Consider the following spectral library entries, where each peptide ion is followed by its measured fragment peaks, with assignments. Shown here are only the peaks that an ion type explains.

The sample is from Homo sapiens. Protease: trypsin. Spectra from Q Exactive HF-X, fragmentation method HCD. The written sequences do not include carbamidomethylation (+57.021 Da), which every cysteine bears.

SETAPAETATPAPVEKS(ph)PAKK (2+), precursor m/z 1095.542
217.08 : 9 b2+; 275.21 : 9 y2+; 298.14 : 17 PAE internal; 300.12 : 19 b3-H2O+;
318.13 : 14 b3+; 371.16 : 17 b4-H2O+; 399.19 : 9 ETAP internal; 443.30 : 32 y4+;
470.23 : 9 PAETA internal; 512.32 : 17 y5-H3PO4+; 571.27 : 15 PAETAT internal; 668.29 : 8 b7-H2O+;
852.47 : 36 y17-H3PO4++; 887.99 : 8 y18-H3PO4++; 901.46 : 32 y17++; 941.43 : 10 b10-H2O+;
959.43 : 11 b10+; 965.59 : 9 y9-H3PO4+; 1046.55 : 100 parent-H3PO4++; 1063.56 : 14 y9+;
1086.54 : 18 parent-H2O++; 1133.67 : 44 y11-H3PO4+; 1231.65 : 45 y11+; 1234.73 : 12 y12-H3PO4+;
1305.76 : 8 y13-H3PO4+; 1332.69 : 14 y12+; 1403.72 : 11 y13+; 1406.81 : 14 y14-H3PO4+;
1504.79 : 10 y14+; 1649.81 : 10 b17-H3PO4+; 1703.94 : 16 y17-H3PO4+; 1801.93 : 11 y17+
Estimated confidence: high

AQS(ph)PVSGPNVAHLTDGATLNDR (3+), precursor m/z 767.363
200.10 : 35 b2+; 269.13 : 26 b3-H3PO4+; 364.13 : 5 S(ph)PV internal; 367.10 : 27 b3+;
465.24 : 9 b5-H3PO4+; 606.80 : 14 y11++; 618.32 : 9 y5+; 645.33 : 9 y19+++;
746.38 : 41 y7+; 797.40 : 17 y15++; 825.91 : 38 y16++; 860.43 : 14 y17-H2O++;
861.41 : 25 y8+; 869.43 : 100 y17++; 918.97 : 16 y18++; 958.49 : 8 y19-H2O++;
962.46 : 54 y9+; 967.49 : 70 y19++; 1002.00 : 23 y20-H3PO4++; 1075.54 : 40 y10+;
1212.60 : 33 y11+; 1283.64 : 26 y12+
Estimated confidence: high

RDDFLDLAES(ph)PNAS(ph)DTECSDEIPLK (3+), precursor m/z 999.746
211.14 : 7 IP internal; 260.20 : 7 y2+; 357.25 : 100 y3+; 387.16 : 8 b3+;
470.33 : 11 y4+; 534.23 : 5 b4+; 599.38 : 6 y5+; 621.29 : 5 b11-H3PO4++;
647.32 : 13 b5+; 678.32 : 6 b12-H3PO4++; 713.83 : 5 b13-H3PO4++; 762.34 : 44 b6+;
801.44 : 10 y7+; 829.38 : 9 y15-H3PO4++; 875.43 : 39 b7+; 912.88 : 5 y16-H3PO4++;
946.46 : 47 b8+; 961.47 : 15 y8+; 1075.51 : 21 b9+; 1090.52 : 10 y9+;
1144.53 : 33 b10-H3PO4+; 1191.56 : 9 y10+; 1306.60 : 5 y11+; 1355.64 : 6 b12-H3PO4+;
1375.61 : 7 y12-H3PO4+
Estimated confidence: high

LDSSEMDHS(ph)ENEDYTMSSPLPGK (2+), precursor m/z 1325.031
204.13 : 10 y2+; 283.18 : 9 y3-H2O+; 301.19 : 100 y3+; 511.33 : 22 y5+;
598.36 : 10 y6+; 685.39 : 9 y7+; 887.36 : 9 a8+; 915.35 : 18 b8+;
984.38 : 9 b9-H3PO4+; 1113.42 : 10 b10-H3PO4+; 1454.48 : 10 b12+; 1471.53 : 14 b13-H3PO4+;
1569.50 : 16 b13+; 1732.56 : 9 b14+; 1815.62 : 8 b15-H2O+; 2120.73 : 12 b18-H2O+;
2250.88 : 20 b20-H3PO4+; 2348.86 : 18 b20+
Estimated confidence: fairly high

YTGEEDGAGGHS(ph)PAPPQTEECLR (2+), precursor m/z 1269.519
448.23 : 5 y3+; 577.28 : 6 y4+; 706.32 : 4 y5+; 807.36 : 8 y6+;
873.40 : 9 y17-H3PO4++; 873.91 : 10 y17-H3PO4++ iso1; 922.40 : 13 y17++; 1032.48 : 9 y8+;
1046.42 : 4 a11+; 1056.41 : 4 b11-H2O+; 1074.42 : 13 b11+; 1088.48 : 3 y21-H3PO4++;
1111.52 : 5 y9-H2O+; 1112.52 : 6 y9-H2O+ iso1; 1129.53 : 100 y9+; 1143.44 : 27 b12-H3PO4+;
1220.53 : 69 parent-H3PO4++; 1241.42 : 4 b12+; 1260.51 : 9 parent-H2O++; 1261.01 : 16 parent-NH3++;
1297.63 : 44 y11+; 1311.53 : 16 b14-H3PO4+; 1366.65 : 11 y12-H3PO4+; 1381.51 : 5 a14+;
1391.50 : 6 b14-H2O+; 1409.51 : 33 b14+; 1464.62 : 4 y12+; 1503.71 : 3 y13-H3PO4+;
1617.75 : 3 y15-H3PO4+; 1715.73 : 3 y15+
Estimated confidence: high